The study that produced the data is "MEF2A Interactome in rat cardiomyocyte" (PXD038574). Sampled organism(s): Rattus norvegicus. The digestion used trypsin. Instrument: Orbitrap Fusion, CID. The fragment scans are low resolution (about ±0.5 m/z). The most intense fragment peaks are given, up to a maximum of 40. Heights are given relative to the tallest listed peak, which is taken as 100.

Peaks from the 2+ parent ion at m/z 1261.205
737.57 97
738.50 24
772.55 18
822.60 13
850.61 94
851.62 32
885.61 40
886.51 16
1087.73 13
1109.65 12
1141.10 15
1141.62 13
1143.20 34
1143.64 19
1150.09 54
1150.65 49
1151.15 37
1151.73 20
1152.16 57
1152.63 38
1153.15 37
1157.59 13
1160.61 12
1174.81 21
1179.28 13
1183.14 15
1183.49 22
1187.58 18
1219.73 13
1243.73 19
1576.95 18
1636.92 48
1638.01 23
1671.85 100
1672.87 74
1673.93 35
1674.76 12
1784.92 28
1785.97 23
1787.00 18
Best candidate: (itraq8)-K(itraq8)IPNIEMSDLSFSK(itraq8), probability 0.90
Mods: an iTRAQ 8-plex tag on the N-terminus, an iTRAQ 8-plex tag on K1 and an iTRAQ 8-plex tag on K14 | Intensity explained: 53% | Source protein: Beta-2-microglobulin (B2m, P07151) | Location: 65-78 | Taxon: Rattus norvegicus | Observed mass: 2520.395 Da | Residues whose order the peaks leave open: P3-I5, E6-M7, S8-D9, S11-K14
Marked peaks:
737.57: b1
738.50: b1 13C
772.55: y4
822.60: a2
850.61: b2
851.62: b2 13C
885.61: y5
886.51: y5 13C
1087.73: y7
1174.81: b5
1636.92: b9
1638.01: b9 13C
1671.85: y12
1672.87: y12 13C
1784.92: y13
1785.97: y13 13C